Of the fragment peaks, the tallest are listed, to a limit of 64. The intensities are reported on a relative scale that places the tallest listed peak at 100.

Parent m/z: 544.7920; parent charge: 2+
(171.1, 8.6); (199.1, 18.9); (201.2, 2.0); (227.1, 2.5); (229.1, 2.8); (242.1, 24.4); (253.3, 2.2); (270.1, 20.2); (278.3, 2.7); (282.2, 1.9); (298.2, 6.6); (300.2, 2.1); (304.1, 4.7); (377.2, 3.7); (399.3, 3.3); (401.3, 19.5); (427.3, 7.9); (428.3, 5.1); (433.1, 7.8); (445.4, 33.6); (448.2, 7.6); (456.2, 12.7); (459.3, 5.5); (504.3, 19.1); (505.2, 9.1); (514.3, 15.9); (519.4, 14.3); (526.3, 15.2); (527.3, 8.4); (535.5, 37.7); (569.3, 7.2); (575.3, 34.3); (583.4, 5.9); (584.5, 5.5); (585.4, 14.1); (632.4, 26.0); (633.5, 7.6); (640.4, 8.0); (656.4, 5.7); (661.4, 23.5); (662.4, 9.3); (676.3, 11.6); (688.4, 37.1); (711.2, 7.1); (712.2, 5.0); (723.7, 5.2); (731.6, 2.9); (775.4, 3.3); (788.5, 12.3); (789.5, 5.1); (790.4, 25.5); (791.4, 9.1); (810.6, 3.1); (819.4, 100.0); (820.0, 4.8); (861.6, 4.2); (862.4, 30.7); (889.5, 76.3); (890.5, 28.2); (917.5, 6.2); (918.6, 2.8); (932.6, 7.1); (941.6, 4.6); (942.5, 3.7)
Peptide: [+57.0215]-VLMIAAEER, 0.85 / something else, 0.15
Theoretical neutral mass: 1087.5696 Da | Mass error: -0.1 ppm | Share of listed intensity explained: 40% | Bond coverage: 7 of 8 | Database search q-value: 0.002 | Source protein: Protein/nucleic acid deglycase HchA (hchA, A6QEK3) | Location: 55-63 | Order taken from the database: E8-R9
Ions assigned: {"y7": 819.4, "prec-H2O^2+": 535.5, "y6": 688.4, "y5": 575.3, "a2": 242.1, "b2": 270.1, "b3": 401.3, "y4": 504.3, "b4": 514.3, "b5": 585.4, "y3": 433.1, "y8": 932.6, "b6": 656.4, "y2": 304.1}

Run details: This one is from Staphylococcus aureus subsp. aureus str. Newman. Conditions of this sample: strain: Newman; material: cells; medium: chemically defined medium without methionine; treatment: methionine addition after methionine deprivation; dose: 10 mM methionine. Protease: trypsin. Fragment masses are of low resolution, good to about 0.5 m/z.